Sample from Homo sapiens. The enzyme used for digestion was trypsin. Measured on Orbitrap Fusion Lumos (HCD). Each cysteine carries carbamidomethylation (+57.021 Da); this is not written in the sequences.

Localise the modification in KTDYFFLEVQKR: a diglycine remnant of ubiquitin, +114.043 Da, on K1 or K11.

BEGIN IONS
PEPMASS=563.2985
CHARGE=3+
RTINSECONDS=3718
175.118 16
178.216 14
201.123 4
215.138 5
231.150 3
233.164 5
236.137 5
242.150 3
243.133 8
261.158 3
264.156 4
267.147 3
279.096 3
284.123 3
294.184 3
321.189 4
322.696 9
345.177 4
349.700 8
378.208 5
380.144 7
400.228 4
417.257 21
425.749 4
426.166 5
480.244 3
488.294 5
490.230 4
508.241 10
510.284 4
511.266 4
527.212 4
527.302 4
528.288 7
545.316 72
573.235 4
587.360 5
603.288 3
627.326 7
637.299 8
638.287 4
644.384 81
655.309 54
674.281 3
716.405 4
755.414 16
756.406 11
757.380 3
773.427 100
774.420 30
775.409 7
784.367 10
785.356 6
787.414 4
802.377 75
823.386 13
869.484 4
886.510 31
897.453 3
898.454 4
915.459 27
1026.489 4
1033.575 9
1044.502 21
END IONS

Compatible with y4 at 644.384, y5 at 773.427 and b6 at 802.377: K11. Not compatible: K1. The modification is on K11: KTDYFFLEVQK[+114.0429]R.

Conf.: firm
Peak annotations:
mz,ion
175.118,y1
215.138,internal LE-CO
233.164,internal FL-CO
243.133,internal LE
261.158,internal FL
279.096,internal DY
322.696,y4++
345.177,b3
378.208,y5-H2O++
380.144,internal TDY
400.228,y2-NH3
417.257,y2
426.166,internal DYF
480.244,a4
490.230,b4-H2O
508.241,b4
527.212,internal TDYF
527.302,y3-H2O
528.288,y3-NH3
545.316,y3
573.235,internal DYFF
637.299,b5-H2O
638.287,b5-NH3
644.384,y4
655.309,b5
755.414,y5-H2O
756.406,y5-NH3
757.380,b11++
773.427,y5
784.367,b6-H2O
785.356,b6-NH3
802.377,b6
869.484,y6-NH3
886.510,y6
897.453,b7-H2O
898.454,b7-H2O isotope
915.459,b7
1026.489,b8-H2O
1033.575,y7
1044.502,b8